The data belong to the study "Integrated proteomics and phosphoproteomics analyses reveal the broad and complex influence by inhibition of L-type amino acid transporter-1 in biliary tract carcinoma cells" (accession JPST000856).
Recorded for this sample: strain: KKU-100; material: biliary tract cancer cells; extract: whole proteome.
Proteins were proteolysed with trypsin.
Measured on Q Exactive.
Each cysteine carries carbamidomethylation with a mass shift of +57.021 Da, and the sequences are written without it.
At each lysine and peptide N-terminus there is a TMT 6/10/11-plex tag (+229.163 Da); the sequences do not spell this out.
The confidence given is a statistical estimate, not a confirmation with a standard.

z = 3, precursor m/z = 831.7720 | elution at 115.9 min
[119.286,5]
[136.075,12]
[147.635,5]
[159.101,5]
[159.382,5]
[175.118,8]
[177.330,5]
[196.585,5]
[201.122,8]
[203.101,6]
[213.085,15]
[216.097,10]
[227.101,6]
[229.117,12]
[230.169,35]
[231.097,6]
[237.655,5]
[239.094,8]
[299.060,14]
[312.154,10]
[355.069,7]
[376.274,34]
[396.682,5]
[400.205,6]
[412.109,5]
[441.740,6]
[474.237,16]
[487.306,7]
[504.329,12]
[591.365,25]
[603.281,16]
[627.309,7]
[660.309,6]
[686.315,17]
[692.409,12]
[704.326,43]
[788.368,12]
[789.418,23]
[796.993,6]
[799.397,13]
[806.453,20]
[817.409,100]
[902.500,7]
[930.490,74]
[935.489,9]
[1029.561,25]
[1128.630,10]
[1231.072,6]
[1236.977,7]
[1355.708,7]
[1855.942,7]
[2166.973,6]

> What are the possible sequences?
  EDETLLVVETEAENTSQK - confident

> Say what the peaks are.
376.274: y1, 504.329: y2, 591.365: y3, 692.409: y4, 806.453: y5, 935.489: y6, 474.237: b2, 603.281: b3, 704.326: b4, 817.409: b5, 930.490: b6, 1029.561: b7, 1128.630: b8, 487.306: y2-NH3, 686.315: b4-H2O, 799.397: b5-H2O, 789.418: a5, 902.500: a6, 201.122: internal-VE-CO, 203.101: internal-ET-CO, 213.085: internal-ET-H2O, 216.097: internal-NT, 229.117: internal-VE, 231.097: internal-ET, 230.169: whole tag